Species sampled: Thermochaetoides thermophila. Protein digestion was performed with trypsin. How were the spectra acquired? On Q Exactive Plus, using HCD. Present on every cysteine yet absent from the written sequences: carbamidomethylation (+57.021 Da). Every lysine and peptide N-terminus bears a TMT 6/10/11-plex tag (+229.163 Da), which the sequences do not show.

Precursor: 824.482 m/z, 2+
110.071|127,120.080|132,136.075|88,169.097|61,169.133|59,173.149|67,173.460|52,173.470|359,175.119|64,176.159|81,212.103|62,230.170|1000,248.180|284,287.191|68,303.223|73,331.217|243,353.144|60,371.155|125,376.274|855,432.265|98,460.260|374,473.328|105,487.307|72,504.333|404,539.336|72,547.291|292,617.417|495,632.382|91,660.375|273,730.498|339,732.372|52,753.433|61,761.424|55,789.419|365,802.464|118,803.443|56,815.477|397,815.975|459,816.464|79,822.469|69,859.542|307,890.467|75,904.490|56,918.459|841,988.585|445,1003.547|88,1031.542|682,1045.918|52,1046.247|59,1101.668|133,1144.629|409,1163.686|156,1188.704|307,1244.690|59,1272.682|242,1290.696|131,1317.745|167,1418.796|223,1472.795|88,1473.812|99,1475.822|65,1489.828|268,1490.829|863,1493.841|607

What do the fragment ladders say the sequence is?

Precursor m/z = 824.482, charge = 2+, neutral mass = 1646.949 Da.

The y ladder begins at 19.018 (water plus a proton) and is read from the C-terminus:
y1 376.274: +357.256 = K(+229.16)
y2 504.333: +128.059 = Q
y3 617.417: +113.084 = L/I
y4 730.498: +113.081 = L/I
y5 859.542: +129.044 = E
y6 988.585: +129.043 = E
y7 1101.668: +113.083 = L/I
y8 1188.704: +87.036 = S
y9 1317.745: +129.041 = E
Beyond the last y ion, up to the whole peptide (MH+): 330.21 = T with the terminal +229.16

b-ion ladder, read starting at the N-terminus, from a single proton (1.007):
b1 331.217: +330.210 = T with the terminal +229.16
b2 460.260: +129.043 = E
b3 547.291: +87.031 = S
b4 660.375: +113.084 = L/I
b5 789.419: +129.044 = E
b6 918.459: +129.040 = E
b7 1031.542: +113.083 = L/I
b8 1144.629: +113.087 = L/I
b9 1272.682: +128.053 = Q
MH+ minus water minus the last b ion: 357.26 = K(+229.16)

This spectrum was matched to TESIEEILQK, which has a computed mass of 1646.950 Da. The steps do not tell L from I, so the letters chosen there are not shown by the ladders.

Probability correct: 99%
Peak identities: 230.170: intact tag, 376.274: y1, 918.459: b6, 1031.542: b7, 617.417: y3, 815.975: parent-H2O++ isotope, 988.585: y6, 1144.629: b8, 504.333: y2, 815.477: parent-H2O++, 460.260: b2, 789.419: b5, 730.498: y4, 859.542: y5, 1188.704: y8, 547.291: b3, 660.375: b4, 331.217: b1, 1272.682: b9, 1317.745: y9, 1101.668: y7, 432.265: a2, 632.382: a4, 1003.547: a7, 890.467: a6, 303.223: a1, 487.307: y2-NH3, 1244.690: a9, 761.424: a5